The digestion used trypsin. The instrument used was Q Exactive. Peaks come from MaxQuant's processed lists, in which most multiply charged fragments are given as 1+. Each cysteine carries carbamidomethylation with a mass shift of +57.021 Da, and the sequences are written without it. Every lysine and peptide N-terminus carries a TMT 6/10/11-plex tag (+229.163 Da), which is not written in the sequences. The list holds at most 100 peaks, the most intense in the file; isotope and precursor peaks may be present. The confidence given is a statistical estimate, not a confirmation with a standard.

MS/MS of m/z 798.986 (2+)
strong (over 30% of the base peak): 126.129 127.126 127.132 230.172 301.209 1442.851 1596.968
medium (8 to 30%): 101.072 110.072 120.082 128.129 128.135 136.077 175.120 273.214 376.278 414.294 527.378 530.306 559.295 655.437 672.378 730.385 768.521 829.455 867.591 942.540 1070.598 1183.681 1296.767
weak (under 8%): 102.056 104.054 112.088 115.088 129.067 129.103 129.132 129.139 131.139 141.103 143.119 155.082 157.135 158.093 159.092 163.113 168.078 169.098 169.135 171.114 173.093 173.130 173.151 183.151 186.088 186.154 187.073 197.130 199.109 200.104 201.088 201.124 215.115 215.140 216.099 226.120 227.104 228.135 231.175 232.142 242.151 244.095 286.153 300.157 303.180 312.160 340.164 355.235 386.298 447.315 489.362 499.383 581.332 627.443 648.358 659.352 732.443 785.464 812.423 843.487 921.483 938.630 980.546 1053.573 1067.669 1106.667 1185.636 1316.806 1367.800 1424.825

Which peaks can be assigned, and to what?
- y1 +R, 175.120
- y2 +G, 232.142
- y3 +A, 303.180
- y5 +VQ, 530.306
- y6 +E, 659.352
- y7 +A, 730.385
- y8 +V, 829.455
- y9 +L, 942.540
- y10 +Q, 1070.598
- y11 +L, 1183.681
- y12 +L, 1296.767
- b1 +A, 301.209
- b2 +L, 414.294
- b3 +L, 527.378
- b4 +Q, 655.437
- b5 +L, 768.521
- b6 +V, 867.591
- b7 +A, 938.630
- b8 +E, 1067.669
- y1-NH3, 158.093
- y2-NH3, 215.115
- y3-NH3, 286.153
- y8-NH3, 812.423
- y10-NH3, 1053.573
- a1, 273.214
- a2, 386.298
- a3, 499.383
- a4, 627.443
- precursor, 1596.968
- int. VAE, 300.157
- int. LLQ, 355.235
- immonium Q, 101.072
- immonium E, 102.056
- immonium R-NH3, 112.088
- cleaved tag, 230.172
- tag reporter, 126.129
- tag reporter, 127.126
- tag reporter, 127.132
- tag reporter, 128.129
- tag reporter, 128.135
- tag reporter, 129.132
- tag reporter, 129.139
- tag reporter, 131.139
- cleaved tag iso1, 231.175

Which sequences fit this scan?
ALLQLVAEVQAGR
Confidence: 0.99

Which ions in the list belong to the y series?
y1, y2, y3, y5, y6, y7, y8, y9, y10, y11 and y12.

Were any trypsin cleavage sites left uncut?
None present.

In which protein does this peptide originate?
Aminopeptidase N (pepN, Q0KCX9), residues 594 to 606.